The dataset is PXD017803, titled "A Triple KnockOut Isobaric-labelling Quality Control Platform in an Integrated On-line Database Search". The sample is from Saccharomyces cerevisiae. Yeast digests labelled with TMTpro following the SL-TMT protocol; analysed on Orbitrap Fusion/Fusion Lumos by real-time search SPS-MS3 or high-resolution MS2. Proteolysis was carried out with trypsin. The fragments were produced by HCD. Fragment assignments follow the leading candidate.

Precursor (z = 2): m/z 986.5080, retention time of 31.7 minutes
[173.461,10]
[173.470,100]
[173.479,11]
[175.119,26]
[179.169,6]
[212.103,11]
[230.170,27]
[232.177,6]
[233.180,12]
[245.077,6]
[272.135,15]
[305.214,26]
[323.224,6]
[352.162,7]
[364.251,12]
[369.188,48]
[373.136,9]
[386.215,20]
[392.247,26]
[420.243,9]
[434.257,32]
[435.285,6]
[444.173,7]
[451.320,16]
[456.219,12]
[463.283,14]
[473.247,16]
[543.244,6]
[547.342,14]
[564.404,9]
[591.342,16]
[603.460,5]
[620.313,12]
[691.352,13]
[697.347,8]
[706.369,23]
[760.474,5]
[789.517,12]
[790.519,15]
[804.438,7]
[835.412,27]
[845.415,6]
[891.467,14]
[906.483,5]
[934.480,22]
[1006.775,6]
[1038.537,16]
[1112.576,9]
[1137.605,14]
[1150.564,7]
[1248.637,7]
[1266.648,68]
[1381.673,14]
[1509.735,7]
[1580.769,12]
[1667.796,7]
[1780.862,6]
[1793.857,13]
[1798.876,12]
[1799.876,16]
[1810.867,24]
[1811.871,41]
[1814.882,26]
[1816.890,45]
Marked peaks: y1 +R = 175.119; y3 +PN = 386.215; y4 +S = 473.247; y5 +F = 620.313; y6 +A = 691.352; y7 +L = 804.438; y8 +S = 891.467; y9 +F = 1038.537; y10 +V = 1137.605; y11 +E = 1266.648; y12 +D = 1381.673; y13 +Q = 1509.735; y14 +A = 1580.769; b1 +[iTRAQ8plex]-S = 392.247; b2 +A = 463.283; b3 +Q = 591.342; b4 +D = 706.369; b5 +E = 835.412; b6 +V = 934.480; y2-NH3 = 272.135; y3-NH3 = 369.188; y4-NH3 = 456.219; y11-H2O = 1248.637; b8-H2O = 1150.564; b14-NH3 = 1780.862; a1 = 364.251; a2 = 435.285; a6 = 906.483; int PN = 212.103; int DE = 245.077; int QDE = 373.136; int AQDE = 444.173; cleaved tag = 305.214
Shortlist: {"[iTRAQ8plex]-SAQDEVFSLAFSPNR": "99%"}
Molecular formula: C80[13C]7H134N23[15N]O28 | Theoretical neutral mass: 1971.0005 Da | Protein match: Small ribosomal subunit protein RACK1 (ASC1, P38011) | Residues: 235-249 | Taxon: Saccharomyces cerevisiae | Observed mass: 1971.001 Da | Order not fixed by the main ion series: P13-N14